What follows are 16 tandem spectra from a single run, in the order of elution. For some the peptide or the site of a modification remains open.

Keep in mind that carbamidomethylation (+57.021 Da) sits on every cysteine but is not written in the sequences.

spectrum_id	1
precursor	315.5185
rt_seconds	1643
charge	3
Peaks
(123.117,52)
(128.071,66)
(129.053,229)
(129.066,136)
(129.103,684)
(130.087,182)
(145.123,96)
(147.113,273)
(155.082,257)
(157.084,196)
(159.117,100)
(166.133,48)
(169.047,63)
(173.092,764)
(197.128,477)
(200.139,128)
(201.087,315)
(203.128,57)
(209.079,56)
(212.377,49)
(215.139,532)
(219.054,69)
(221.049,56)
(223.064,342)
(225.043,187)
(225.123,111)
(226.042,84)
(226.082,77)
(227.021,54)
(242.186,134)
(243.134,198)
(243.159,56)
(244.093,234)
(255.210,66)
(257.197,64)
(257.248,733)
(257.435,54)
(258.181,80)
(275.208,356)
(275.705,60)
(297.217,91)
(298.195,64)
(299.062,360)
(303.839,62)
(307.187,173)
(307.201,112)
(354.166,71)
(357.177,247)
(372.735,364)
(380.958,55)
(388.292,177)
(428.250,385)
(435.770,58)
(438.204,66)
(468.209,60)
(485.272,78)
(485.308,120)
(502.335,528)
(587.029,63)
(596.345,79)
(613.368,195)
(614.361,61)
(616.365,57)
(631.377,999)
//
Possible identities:
1. AEIENIKK, 99%
Peaks accounted for:
* 129.103 = y1-H2O
* 130.087 = y1-NH3
* 147.113 = y1
* 173.092 = a2
* 201.087 = b2
* 215.139 = int EI-CO
* 225.123 = int EI-H2O
* 226.082 = int EN-H2O
* 242.186 = int IK
* 243.134 = int EI
* 243.159 = y4-NH3 2+
* 244.093 = int EN
* 257.197 = y2-H2O
* 258.181 = y2-NH3
* 275.208 = y2
* 307.187 = y5-H2O 2+
* 357.177 = int IEN
* 372.735 = y6 2+
* 388.292 = y3
* 428.250 = y7-H2O 2+
* 485.272 = int ENIK
* 485.308 = y4-NH3
* 502.335 = y4
* 613.368 = y5-H2O
* 631.377 = y5

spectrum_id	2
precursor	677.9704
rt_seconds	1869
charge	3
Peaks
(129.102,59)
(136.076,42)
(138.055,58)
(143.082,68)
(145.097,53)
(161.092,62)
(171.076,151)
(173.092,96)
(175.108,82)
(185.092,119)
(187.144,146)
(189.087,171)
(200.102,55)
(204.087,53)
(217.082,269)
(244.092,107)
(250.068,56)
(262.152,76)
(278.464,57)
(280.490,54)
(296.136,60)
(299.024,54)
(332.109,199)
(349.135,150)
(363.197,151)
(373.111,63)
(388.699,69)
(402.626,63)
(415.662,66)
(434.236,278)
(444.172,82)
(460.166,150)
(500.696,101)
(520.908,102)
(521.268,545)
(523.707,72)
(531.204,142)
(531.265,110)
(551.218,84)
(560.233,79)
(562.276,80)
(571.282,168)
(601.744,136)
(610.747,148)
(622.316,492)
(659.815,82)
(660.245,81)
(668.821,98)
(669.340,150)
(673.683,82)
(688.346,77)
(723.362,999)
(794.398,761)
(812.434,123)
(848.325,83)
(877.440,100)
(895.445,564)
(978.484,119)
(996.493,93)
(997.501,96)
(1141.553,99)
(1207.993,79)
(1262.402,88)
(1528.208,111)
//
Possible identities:
1. TDDQAESTSTTTATTSATSR, 99%
Peaks accounted for:
* 145.097 = int TA-CO
* 173.092 = int TA
* 189.087 = a2
* 200.102 = int QA
* 217.082 = b2
* 244.092 = int DQ
* 262.152 = y2
* 332.109 = b3
* 363.197 = y3
* 388.699 = y8-H2O 2+
* 434.236 = y4
* 444.172 = int DQAE
* 460.166 = b4
* 521.268 = y5
* 531.204 = b5
* 622.316 = y6
* 660.245 = b6
* 723.362 = y7
* 794.398 = y8
* 848.325 = b8
* 877.440 = y9-H2O
* 895.445 = y9
* 978.484 = y10-H2O
* 996.493 = y10
* 997.501 = y10 isotope

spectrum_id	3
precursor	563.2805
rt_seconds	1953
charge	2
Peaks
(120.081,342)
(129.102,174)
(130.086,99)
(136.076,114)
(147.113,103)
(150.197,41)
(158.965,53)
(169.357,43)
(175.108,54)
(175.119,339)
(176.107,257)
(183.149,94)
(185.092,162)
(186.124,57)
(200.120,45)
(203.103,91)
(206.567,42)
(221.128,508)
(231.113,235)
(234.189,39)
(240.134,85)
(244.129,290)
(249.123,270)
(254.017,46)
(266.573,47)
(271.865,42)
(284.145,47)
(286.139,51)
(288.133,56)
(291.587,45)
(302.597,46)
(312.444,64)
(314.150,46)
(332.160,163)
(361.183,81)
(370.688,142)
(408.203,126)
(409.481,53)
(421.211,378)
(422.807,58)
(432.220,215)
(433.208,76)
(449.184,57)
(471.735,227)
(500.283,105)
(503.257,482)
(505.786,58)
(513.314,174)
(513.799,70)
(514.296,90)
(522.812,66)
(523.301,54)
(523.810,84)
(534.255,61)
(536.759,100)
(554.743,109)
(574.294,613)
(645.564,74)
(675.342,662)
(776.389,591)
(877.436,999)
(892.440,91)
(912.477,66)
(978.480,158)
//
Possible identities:
1. FTTTTAAAADR, 99%
Peaks accounted for:
* 120.081 = immonium F
* 175.108 = int TT-CO
* 175.119 = y1
* 185.092 = int TT-H2O
* 203.103 = int TT
* 221.128 = a2
* 231.113 = b2-H2O
* 244.129 = int TAA
* 249.123 = b2
* 332.160 = b3-H2O
* 361.183 = y3
* 432.220 = y4
* 433.208 = b4-H2O
* 503.257 = y5
* 534.255 = b5-H2O
* 574.294 = y6
* 675.342 = y7
* 776.389 = y8
* 877.436 = y9
* 978.480 = y10

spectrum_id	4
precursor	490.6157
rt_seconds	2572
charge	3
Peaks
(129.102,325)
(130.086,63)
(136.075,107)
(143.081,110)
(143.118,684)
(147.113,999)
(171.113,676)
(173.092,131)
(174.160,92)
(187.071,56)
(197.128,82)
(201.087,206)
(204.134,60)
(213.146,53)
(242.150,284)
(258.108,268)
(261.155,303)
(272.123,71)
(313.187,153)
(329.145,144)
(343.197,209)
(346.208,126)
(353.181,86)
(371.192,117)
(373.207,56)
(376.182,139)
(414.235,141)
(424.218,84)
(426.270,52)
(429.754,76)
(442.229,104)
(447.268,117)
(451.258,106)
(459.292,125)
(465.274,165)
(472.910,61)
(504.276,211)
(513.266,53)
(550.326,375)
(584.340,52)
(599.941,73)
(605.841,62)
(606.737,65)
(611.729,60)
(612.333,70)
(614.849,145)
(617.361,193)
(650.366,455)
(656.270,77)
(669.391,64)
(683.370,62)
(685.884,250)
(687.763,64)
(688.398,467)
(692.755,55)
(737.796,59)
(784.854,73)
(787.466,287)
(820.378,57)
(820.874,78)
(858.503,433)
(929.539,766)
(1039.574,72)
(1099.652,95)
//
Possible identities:
1. VAAEGIAAVAIKDNK, 99%
Peaks accounted for:
* 129.102 = y1-H2O
* 130.086 = y1-NH3
* 143.081 = int AA
* 143.118 = a2
* 147.113 = y1
* 171.113 = b2
* 173.092 = int AE-CO
* 187.071 = int EG
* 201.087 = int AE
* 242.150 = b3
* 258.108 = int AEG
* 261.155 = y2
* 272.123 = int AAE
* 313.187 = int GIAA
* 329.145 = int AAEG
* 343.197 = a4
* 353.181 = b4-H2O
* 371.192 = b4
* 376.182 = y3
* 429.754 = y8 2+
* 465.274 = y9 2+
* 504.276 = y4
* 550.326 = y11 2+
* 584.340 = a7
* 605.841 = y12-H2O 2+
* 612.333 = b7
* 614.849 = y12 2+
* 617.361 = y5
* 650.366 = y13 2+
* 683.370 = b8
* 685.884 = y14 2+
* 688.398 = y6
* 787.466 = y7
* 858.503 = y8
* 929.539 = y9
* 1099.652 = y11

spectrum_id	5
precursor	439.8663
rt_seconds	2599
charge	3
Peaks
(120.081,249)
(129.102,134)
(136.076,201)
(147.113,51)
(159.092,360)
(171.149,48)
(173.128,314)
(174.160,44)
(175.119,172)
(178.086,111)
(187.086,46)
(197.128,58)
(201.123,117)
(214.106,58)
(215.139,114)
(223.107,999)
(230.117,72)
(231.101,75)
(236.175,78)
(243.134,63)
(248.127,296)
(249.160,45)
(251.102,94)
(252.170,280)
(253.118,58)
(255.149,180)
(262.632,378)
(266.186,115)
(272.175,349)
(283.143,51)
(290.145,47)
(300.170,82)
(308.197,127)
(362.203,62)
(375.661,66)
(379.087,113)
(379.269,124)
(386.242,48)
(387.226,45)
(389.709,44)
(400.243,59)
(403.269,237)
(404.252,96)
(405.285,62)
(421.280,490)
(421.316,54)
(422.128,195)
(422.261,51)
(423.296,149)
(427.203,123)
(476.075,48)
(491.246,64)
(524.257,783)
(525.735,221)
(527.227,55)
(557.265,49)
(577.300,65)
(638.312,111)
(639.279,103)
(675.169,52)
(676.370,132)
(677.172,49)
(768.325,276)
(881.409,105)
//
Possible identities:
1. SYWIEDPHDR, 99%
Peaks accounted for:
* 136.076 = immonium Y
* 159.092 = immonium W
* 175.119 = y1
* 214.106 = y3 2+
* 215.139 = int IE-CO
* 223.107 = a2
* 243.134 = int IE
* 251.102 = b2
* 262.632 = y4 2+
* 272.175 = int WI-CO
* 290.145 = y2
* 300.170 = int WI
* 375.661 = y6-H2O 2+
* 427.203 = y3
* 524.257 = y4
* 525.735 = y8-NH3 2+
* 639.279 = y5
* 768.325 = y6
* 881.409 = y7

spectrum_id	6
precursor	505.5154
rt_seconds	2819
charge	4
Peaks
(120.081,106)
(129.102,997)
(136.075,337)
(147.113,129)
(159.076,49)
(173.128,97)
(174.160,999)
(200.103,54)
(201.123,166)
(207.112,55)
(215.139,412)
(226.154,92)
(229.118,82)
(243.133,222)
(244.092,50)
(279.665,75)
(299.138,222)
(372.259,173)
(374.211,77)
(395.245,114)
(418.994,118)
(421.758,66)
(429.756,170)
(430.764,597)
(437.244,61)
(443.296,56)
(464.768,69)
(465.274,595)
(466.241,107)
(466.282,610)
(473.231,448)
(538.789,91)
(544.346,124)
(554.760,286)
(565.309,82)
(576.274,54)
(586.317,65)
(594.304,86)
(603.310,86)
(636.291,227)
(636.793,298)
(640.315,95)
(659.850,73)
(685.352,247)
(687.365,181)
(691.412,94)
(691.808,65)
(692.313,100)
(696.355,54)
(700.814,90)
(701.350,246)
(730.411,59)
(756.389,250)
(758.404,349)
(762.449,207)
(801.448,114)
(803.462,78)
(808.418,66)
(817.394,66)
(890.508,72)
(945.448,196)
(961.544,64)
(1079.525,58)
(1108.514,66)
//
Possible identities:
1. TKGDALDLEDAQAFTAPKK, 99%
Peaks accounted for:
* 120.081 = immonium F
* 129.102 = y1-H2O
* 147.113 = y1
* 372.259 = y3
* 437.244 = y8-NH3 2+
* 443.296 = y4
* 473.231 = b5
* 538.789 = y10 2+
* 544.346 = y5
* 586.317 = b6
* 594.304 = y11-H2O 2+
* 603.310 = y11 2+
* 659.850 = y12 2+
* 691.412 = y6
* 701.350 = b7
* 762.449 = y7
* 890.508 = y8
* 961.544 = y9
Further peaks fit a co-eluting peptide: LEYYGADHVQYR (3+), giving b2 243.133, y3 466.241, y4 565.309, y6 817.394, y8 945.448, y9 1108.514

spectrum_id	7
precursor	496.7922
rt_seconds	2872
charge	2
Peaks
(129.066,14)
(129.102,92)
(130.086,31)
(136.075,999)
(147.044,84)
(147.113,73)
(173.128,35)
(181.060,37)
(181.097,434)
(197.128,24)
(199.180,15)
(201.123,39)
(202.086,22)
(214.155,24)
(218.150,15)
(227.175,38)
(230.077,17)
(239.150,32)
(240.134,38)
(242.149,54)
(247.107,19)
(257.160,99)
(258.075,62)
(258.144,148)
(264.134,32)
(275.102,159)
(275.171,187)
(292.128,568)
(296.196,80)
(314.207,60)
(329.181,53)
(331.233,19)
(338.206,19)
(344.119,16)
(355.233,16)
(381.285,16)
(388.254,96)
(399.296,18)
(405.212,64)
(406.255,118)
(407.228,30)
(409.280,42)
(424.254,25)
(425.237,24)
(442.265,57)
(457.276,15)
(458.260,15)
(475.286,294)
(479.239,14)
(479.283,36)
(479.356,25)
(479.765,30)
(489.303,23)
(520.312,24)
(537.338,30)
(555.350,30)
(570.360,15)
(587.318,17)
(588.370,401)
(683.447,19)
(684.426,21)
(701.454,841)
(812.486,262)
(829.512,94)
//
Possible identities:
1. YQILSIQK, 99%
Peaks accounted for:
* 129.102 = y1-H2O
* 130.086 = y1-NH3
* 136.075 = immonium Y
* 147.113 = y1
* 173.128 = int LS-CO
* 199.180 = int IL-CO
* 201.123 = int LS
* 214.155 = int QI-CO
* 227.175 = int IL
* 242.149 = int QI
* 257.160 = y2-H2O
* 258.144 = y2-NH3
* 264.134 = a2
* 275.102 = b2-NH3
* 275.171 = y2
* 292.128 = b2
* 296.196 = int ILS-H2O
* 314.207 = int ILS
* 329.181 = int SIQ
* 355.233 = int QIL
* 388.254 = y3
* 405.212 = b3
* 406.255 = y7-H2O 2+
* 442.265 = int QILS
* 457.276 = y4-H2O
* 458.260 = y4-NH3
* 475.286 = y4
* 570.360 = y5-H2O
* 587.318 = b5-H2O
* 588.370 = y5
* 683.447 = y6-H2O
* 684.426 = y6-NH3
* 701.454 = y6
* 812.486 = y7-NH3
* 829.512 = y7

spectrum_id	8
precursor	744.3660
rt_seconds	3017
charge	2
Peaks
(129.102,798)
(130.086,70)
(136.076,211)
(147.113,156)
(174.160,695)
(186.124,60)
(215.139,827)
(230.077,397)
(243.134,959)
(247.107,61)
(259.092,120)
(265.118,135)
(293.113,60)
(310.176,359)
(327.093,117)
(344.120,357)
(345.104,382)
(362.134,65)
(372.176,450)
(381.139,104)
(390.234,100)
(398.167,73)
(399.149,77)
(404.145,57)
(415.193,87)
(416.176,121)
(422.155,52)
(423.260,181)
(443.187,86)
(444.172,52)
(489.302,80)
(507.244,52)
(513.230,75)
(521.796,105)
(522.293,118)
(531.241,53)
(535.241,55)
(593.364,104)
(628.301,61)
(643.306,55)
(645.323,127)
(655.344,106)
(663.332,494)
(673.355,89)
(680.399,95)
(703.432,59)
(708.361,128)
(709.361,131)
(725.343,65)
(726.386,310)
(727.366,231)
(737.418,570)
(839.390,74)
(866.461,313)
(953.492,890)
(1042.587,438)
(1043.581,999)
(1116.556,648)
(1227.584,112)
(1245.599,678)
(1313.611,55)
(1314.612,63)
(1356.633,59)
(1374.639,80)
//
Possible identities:
1. LEEYSEGSGLIYK, 99%
Peaks accounted for:
* 129.102 = y1-H2O
* 130.086 = y1-NH3
* 136.076 = immonium Y
* 147.113 = y1
* 215.139 = a2
* 243.134 = b2
* 259.092 = int EE
* 265.118 = int EY-CO
* 293.113 = int EY
* 310.176 = y2
* 372.176 = b3
* 404.145 = int EEY-H2O
* 422.155 = int EEY
* 423.260 = y3
* 507.244 = a4
* 535.241 = b4
* 593.364 = y5
* 680.399 = y6
* 737.418 = y7
* 866.461 = y8
* 953.492 = y9
* 1116.556 = y10
* 1227.584 = y11-H2O
* 1245.599 = y11
* 1356.633 = y12-H2O
* 1374.639 = y12

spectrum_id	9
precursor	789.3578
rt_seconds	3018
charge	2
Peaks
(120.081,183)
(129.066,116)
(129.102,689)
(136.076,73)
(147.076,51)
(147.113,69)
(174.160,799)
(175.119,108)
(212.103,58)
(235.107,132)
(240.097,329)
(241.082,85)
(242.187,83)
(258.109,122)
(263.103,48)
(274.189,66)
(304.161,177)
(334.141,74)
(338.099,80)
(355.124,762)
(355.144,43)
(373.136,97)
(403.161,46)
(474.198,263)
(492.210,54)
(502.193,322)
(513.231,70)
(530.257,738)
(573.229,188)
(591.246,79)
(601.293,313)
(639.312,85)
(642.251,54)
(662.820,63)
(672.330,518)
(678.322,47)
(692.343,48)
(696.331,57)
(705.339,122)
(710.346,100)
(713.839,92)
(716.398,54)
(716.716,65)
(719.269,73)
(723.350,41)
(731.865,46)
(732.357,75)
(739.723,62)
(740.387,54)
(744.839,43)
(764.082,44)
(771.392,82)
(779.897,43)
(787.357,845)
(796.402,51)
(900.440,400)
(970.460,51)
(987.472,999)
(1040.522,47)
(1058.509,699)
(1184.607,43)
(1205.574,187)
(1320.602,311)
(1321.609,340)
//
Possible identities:
1. EQDFASIDAAPEER, 99%
Peaks accounted for:
* 120.081 = immonium F
* 175.119 = y1
* 235.107 = int DF-CO
* 240.097 = b2-H2O
* 241.082 = b2-NH3
* 258.109 = b2
* 263.103 = int DF
* 304.161 = y2
* 334.141 = int DFA
* 355.124 = b3-H2O
* 373.136 = b3
* 502.193 = b4-H2O
* 513.231 = y4-NH3
* 530.257 = y4
* 573.229 = b5-H2O
* 591.246 = b5
* 601.293 = y5
* 672.330 = y6
* 787.357 = y7
* 900.440 = y8
* 987.472 = y9
* 1058.509 = y10
* 1205.574 = y11
* 1320.602 = y12
* 1321.609 = y12 isotope

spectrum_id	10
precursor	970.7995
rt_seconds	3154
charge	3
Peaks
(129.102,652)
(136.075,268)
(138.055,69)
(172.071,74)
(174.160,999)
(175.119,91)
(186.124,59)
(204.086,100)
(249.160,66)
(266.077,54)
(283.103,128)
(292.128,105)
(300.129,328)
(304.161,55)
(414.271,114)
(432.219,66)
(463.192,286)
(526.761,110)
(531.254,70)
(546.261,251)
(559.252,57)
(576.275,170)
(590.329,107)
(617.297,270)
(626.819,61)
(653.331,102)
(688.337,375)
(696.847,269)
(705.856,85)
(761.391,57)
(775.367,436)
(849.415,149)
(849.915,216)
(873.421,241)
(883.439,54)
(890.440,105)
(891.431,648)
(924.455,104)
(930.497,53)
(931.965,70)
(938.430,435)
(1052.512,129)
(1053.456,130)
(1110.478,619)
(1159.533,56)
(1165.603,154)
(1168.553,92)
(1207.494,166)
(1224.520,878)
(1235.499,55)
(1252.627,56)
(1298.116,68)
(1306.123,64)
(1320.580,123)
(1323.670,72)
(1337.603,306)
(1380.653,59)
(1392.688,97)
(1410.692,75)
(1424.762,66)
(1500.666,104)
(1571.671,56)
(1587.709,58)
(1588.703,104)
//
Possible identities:
1. NGQYIGKYQLSASYLNGDYSAANQER, 90%
Peaks accounted for:
* 136.075 = immonium Y
* 172.071 = b2
* 175.119 = y1
* 186.124 = int GK
* 283.103 = b3-NH3
* 292.128 = int QY
* 300.129 = b3
* 304.161 = y2
* 432.219 = y3
* 463.192 = b4
* 526.761 = b9 2+
* 546.261 = y4
* 559.252 = b5-NH3
* 576.275 = b5
* 617.297 = y5
* 626.819 = b11 2+
* 653.331 = b12-H2O 2+
* 688.337 = y6
* 696.847 = b13-H2O 2+
* 705.856 = b13 2+
* 761.391 = b7
* 775.367 = y7
* 924.455 = b8
* 938.430 = y8
* 1052.512 = b9
* 1053.456 = y9
* 1110.478 = y10
* 1159.533 = y21-NH3 2+
* 1165.603 = b10
* 1207.494 = y11-NH3
* 1224.520 = y11
* 1252.627 = b11
* 1306.123 = y23 2+
* 1320.580 = y12-NH3
* 1323.670 = b12
* 1337.603 = y12
* 1392.688 = b13-H2O
* 1410.692 = b13
* 1500.666 = y13
* 1587.709 = y14
* 1588.703 = y14 isotope

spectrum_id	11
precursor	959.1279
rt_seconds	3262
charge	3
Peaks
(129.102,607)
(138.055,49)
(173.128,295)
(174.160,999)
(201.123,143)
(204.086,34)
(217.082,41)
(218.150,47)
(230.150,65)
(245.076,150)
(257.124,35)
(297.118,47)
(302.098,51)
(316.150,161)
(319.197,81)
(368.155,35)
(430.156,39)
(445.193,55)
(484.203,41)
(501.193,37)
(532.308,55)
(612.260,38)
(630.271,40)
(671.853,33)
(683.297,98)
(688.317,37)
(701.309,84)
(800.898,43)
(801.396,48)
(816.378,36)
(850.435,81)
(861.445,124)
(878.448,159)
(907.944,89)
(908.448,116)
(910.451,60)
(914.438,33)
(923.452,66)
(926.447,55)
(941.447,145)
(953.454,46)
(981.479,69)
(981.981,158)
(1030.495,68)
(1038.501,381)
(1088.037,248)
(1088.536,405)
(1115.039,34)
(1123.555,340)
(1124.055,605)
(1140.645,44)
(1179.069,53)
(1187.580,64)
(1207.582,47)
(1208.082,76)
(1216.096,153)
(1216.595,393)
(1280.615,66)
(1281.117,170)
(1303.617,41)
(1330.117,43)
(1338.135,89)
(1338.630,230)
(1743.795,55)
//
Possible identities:
1. SLDEGQAVNFDVEESDRGPQAVNVTKA, 99%
Peaks accounted for:
* 173.128 = a2
* 201.123 = b2
* 218.150 = y2
* 257.124 = int GQA
* 302.098 = int DEG
* 316.150 = b3
* 319.197 = y3
* 430.156 = int DEGQ
* 445.193 = b4
* 484.203 = b5-H2O
* 532.308 = y5
* 612.260 = b6-H2O
* 630.271 = b6
* 671.853 = y13 2+
* 683.297 = b7-H2O
* 701.309 = b7
* 800.898 = y15 2+
* 801.396 = y15 2+ isotope
* 850.435 = y16 2+
* 907.944 = y17 2+
* 908.448 = y17 2+ isotope
* 953.454 = p-NH3 3+
* 981.479 = y18 2+
* 981.981 = y18 2+ isotope
* 1038.501 = y19 2+
* 1088.037 = y20 2+
* 1088.536 = y20 2+ isotope
* 1115.039 = y21-NH3 2+
* 1123.555 = y21 2+
* 1124.055 = y21 2+ isotope
* 1140.645 = y11
* 1179.069 = y22-NH3 2+
* 1187.580 = y22 2+
* 1207.582 = y23-NH3 2+
* 1208.082 = y23-NH3 2+ isotope
* 1216.096 = y23 2+
* 1216.595 = y23 2+ isotope
* 1280.615 = y24 2+
* 1281.117 = y24 2+ isotope
* 1338.135 = y25 2+
* 1338.630 = y25 2+ isotope

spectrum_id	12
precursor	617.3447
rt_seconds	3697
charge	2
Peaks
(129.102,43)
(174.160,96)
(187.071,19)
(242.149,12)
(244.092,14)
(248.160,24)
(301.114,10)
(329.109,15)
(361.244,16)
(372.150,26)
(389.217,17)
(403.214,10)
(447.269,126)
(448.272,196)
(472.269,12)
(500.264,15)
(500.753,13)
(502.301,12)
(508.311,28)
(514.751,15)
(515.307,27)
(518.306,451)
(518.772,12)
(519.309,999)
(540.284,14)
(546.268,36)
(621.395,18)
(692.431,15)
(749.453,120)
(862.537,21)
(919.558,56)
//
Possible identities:
1. ADQGIGAIFITK, 90%
Peaks accounted for:
* 129.102 = y1-H2O
* 187.071 = b2
* 248.160 = y2
* 361.244 = y3
* 372.150 = b4
* 508.311 = y4
* 515.307 = y10-H2O 2+
* 621.395 = y5
* 692.431 = y6
* 749.453 = y7
* 862.537 = y8
* 919.558 = y9

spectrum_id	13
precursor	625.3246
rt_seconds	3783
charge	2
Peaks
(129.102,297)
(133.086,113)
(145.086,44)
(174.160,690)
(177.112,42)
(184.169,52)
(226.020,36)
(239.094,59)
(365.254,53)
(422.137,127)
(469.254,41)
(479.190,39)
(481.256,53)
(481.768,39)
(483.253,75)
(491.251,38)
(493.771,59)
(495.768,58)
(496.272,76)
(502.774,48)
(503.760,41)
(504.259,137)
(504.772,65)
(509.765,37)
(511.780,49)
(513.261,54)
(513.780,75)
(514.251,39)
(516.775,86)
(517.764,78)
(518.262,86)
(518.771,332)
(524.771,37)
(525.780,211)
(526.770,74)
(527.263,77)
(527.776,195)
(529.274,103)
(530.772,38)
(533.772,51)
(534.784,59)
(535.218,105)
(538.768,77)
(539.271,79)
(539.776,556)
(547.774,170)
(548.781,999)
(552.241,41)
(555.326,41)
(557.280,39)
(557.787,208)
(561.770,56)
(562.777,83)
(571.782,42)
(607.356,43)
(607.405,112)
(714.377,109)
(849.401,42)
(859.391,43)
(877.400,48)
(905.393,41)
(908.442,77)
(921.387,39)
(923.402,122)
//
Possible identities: unknown

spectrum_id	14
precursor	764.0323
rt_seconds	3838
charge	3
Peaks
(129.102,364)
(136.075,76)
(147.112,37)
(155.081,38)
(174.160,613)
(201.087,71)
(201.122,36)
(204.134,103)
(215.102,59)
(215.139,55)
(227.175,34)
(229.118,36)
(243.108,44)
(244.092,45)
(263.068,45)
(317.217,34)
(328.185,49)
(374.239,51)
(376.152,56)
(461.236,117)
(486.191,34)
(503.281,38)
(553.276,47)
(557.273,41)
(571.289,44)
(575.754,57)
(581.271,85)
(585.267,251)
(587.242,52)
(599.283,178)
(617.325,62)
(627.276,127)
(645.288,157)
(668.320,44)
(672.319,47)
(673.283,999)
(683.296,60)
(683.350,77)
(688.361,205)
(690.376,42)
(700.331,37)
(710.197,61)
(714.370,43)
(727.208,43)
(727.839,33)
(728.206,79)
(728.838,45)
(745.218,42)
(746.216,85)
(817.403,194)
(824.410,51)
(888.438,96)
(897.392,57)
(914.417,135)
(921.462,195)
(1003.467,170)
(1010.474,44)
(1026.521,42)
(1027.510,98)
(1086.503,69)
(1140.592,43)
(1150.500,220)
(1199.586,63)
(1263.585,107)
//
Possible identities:
1. VDITDQNQIIM[+15.9949]DAEANEGIGK, 99%
Peaks accounted for:
* 129.102 = y1-H2O
* 147.112 = y1
* 204.134 = y2
* 215.102 = b2
* 317.217 = y3
* 328.185 = b3
* 374.239 = y4
* 376.152 = int IM[+15.9949]D
* 486.191 = int DQNQ
* 503.281 = y5
* 575.754 = y11 2+
* 617.325 = y6
* 672.319 = b6
* 688.361 = y7
* 817.403 = y8
* 888.438 = y9
* 897.392 = b8-NH3
* 914.417 = b8
* 1003.467 = y10
* 1010.474 = b9-NH3
* 1027.510 = b9
* 1086.503 = y11-CH4SO
* 1140.592 = b10
* 1150.500 = y11
* 1199.586 = y12-CH4SO
* 1263.585 = y12

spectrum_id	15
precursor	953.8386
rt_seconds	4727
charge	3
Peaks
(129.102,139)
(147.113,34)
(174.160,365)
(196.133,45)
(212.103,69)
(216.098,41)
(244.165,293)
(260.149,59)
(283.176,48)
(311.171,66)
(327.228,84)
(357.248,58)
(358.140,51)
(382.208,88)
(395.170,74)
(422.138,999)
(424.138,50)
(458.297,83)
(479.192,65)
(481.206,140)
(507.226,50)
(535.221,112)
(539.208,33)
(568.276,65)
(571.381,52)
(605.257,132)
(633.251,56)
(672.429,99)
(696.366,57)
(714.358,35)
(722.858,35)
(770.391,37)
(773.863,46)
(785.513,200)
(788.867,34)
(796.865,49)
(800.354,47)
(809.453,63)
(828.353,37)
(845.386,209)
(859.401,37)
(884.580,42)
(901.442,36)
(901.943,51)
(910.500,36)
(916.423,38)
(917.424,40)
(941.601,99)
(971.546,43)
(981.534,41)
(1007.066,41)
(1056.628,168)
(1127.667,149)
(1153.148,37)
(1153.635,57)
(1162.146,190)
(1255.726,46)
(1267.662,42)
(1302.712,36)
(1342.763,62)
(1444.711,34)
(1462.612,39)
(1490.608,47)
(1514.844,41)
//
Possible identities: no confident match

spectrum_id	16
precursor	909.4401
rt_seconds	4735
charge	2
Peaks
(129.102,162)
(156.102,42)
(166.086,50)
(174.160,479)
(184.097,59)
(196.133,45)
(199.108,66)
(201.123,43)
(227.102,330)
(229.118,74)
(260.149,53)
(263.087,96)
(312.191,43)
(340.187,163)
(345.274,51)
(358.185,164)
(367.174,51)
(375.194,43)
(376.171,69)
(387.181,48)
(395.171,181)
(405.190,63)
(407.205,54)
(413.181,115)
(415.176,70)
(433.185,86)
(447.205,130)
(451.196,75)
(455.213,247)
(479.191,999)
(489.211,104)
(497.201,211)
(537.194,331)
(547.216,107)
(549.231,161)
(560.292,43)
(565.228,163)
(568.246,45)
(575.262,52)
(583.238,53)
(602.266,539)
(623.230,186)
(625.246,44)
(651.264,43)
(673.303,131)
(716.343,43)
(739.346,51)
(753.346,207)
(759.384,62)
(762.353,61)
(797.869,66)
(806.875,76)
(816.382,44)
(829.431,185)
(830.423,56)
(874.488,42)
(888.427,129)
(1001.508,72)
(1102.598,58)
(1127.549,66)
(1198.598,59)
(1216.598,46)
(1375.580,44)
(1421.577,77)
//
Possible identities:
1. IWM[+15.9949]IQAELGSAPEIDE, 90%
Peaks accounted for:
* 263.087 = y2
* 376.171 = y3
* 447.205 = b3
* 560.292 = b4
* 602.266 = y5
* 673.303 = y6
* 759.384 = b6
* 888.427 = b7
* 1001.508 = b8
* 1127.549 = b10-H2O
* 1198.598 = b11-H2O
* 1216.598 = b11

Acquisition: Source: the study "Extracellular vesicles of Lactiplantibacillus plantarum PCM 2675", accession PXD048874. Proteins carried in extracellular vesicles of the probiotic Lactiplantibacillus plantarum PCM 2675 were identified by shotgun proteomics. Vesicles were isolated from cells grown on MRS agar, and two biological replicates were analysed; there is no comparison group in this dataset. Conditions of this sample: organism: Lactiplantibacillus plantarum; strain: PCM 2675; material: extracellular vesicles; medium: MRS agar. The digest was prepared with trypsin. MS instrument: Q Exactive HF.